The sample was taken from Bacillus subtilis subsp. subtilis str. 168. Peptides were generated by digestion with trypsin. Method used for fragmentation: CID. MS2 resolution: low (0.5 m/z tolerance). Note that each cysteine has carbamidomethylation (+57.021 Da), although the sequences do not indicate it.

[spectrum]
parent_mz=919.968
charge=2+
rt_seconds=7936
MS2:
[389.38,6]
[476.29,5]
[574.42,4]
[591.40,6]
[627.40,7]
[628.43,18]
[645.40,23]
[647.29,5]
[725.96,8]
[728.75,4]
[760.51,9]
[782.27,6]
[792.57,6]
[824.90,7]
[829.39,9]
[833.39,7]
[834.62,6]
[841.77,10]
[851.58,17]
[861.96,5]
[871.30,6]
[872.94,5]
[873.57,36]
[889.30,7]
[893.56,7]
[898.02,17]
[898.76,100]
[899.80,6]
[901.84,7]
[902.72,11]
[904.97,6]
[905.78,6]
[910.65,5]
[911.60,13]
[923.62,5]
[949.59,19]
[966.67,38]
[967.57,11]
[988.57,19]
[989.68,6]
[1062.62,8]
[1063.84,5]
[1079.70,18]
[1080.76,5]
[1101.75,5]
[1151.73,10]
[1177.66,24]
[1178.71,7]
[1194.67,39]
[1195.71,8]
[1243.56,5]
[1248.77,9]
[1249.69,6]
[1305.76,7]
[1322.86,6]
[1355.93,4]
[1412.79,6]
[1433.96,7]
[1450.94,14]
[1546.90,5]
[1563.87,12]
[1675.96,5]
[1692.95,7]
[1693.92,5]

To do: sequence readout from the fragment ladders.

Precursor m/z = 919.968, charge = 2+, neutral mass = 1837.921 Da.

Start at 19.018 (water plus a proton) and follow the y series from the C-terminus:
y? 389.38: +370.36 = a gap that this step does not resolve
y? 645.40: +256.02 = a gap consistent with K/Q + K/Q
y? 760.51: +115.11 = D
y? 873.57: +113.06 = L/I
y? 988.57: +115.00 = D
y? 1101.75: +113.18 = L/I
y? 1248.77: +147.02 = F
Last y ion to MH+: 590.16 = a gap that this step does not resolve

b series | from N-terminus | start H+ (1.007):
b? 476.29: +475.28 = a gap that this step does not resolve
b? 591.40: +115.11 = D
b? 851.58: +260.18 = a gap (could be E + M, or F + L/I, or L/I + M(+15.99), or P + Y, in either order)
b? 966.67: +115.09 = D
b? 1079.70: +113.03 = L/I
b? 1194.67: +114.97 = D
b? 1322.86: +128.19 = K/Q
b? 1450.94: +128.08 = K/Q
b? 1563.87: +112.93 = L/I
b? 1692.95: +129.08 = E
Delta mass, final b ion to full peptide (MH+ minus water): 127.97 = K/Q

Combined: <gap 475.28>DFLDLD(K/Q)(K/Q)LE(K/Q). These steps give only the mass of each gap. I and L are not distinguished.

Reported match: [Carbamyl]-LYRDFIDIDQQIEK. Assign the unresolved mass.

Gap 475.28 -> [Carbamyl]-LYR (475.254)
Its calculated mass is 1837.921 Da, and the precursor gives 1837.921.

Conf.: probable
Peak assignments:
  389.38 y3
  476.29 b3
  574.42 b4-17
  591.40 b4
  627.40 y5-18
  628.43 y5-17
  645.40 y5
  760.51 y6
  851.58 b6
  873.57 y7
  949.59 b7-17
  966.67 b7
  967.57 b7 isotope
  988.57 y8
  989.68 y8 isotope
  1062.62 b8-17
  1079.70 b8
  1080.76 b8 isotope
  1101.75 y9
  1177.66 b9-17
  1178.71 b9-17 isotope
  1194.67 b9
  1195.71 b9 isotope
  1248.77 y10
  1249.69 y10 isotope
  1305.76 b10-17
  1322.86 b10
  1450.94 b11
  1546.90 b12-17
  1563.87 b12
  1675.96 b13-17
  1692.95 b13
  1693.92 b13 isotope